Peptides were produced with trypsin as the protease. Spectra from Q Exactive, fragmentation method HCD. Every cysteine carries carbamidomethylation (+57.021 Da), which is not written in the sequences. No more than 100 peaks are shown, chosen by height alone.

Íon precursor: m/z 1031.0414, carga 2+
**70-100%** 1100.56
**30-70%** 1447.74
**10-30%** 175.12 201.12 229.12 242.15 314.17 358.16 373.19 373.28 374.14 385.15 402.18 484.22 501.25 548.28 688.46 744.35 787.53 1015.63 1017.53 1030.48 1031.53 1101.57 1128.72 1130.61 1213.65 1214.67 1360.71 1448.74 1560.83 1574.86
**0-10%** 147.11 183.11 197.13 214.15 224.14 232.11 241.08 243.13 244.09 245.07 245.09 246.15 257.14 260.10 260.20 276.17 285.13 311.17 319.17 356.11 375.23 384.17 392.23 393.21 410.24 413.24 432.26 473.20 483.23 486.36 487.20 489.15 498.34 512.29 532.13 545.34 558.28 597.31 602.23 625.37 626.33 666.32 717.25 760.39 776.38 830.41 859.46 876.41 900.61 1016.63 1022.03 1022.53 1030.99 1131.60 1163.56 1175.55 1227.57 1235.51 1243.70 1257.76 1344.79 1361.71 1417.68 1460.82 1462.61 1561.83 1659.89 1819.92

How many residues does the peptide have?
Number of residues: 19.

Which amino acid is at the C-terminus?
R, that is, arginine.

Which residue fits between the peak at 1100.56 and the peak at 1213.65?
The gap is 113.09, which matches leucine or isoleucine (L/I), residue mass 113.08.

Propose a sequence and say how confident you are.
QLCVISFLPNILDTGASGR
Match confidence: 0.99

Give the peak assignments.
175.12 = y1, 183.11 = int IS-H2O, 201.12 = int IS, 214.15 = a2, 224.14 = b2-H2O, 229.12 = int LD, 232.11 = int CV-CO, 242.15 = b2, 260.10 = int CV, 319.17 = y3, 373.19 = int LCV, 384.17 = b3-H2O, 385.15 = b3-NH3, 402.18 = b3, 483.23 = b4-H2O, 484.22 = b4-NH3, 501.25 = b4, 548.28 = y6, 597.31 = b5-NH3, 776.38 = y8, 830.41 = b7-H2O, 1022.03 = precursor-H2O^2, 1022.53 = precursor-H2O^2 iso1, 1100.56 = y11, 1101.57 = y11 iso1, 1213.65 = y12, 1360.71 = y13, 1361.71 = y13 iso1, 1447.74 = y14, 1448.74 = y14 iso1, 1560.83 = y15, 1561.83 = y15 iso1, 1659.89 = y16, 1819.92 = y17

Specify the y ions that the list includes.
y1, y3, y6, y8, y11, y12, y13, y14, y15, y16 and y17.

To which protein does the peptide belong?
protein disulfide-isomerase (TRIADDRAFT_50999, B3SA60, Trichoplax adhaerens), residues 286 to 304.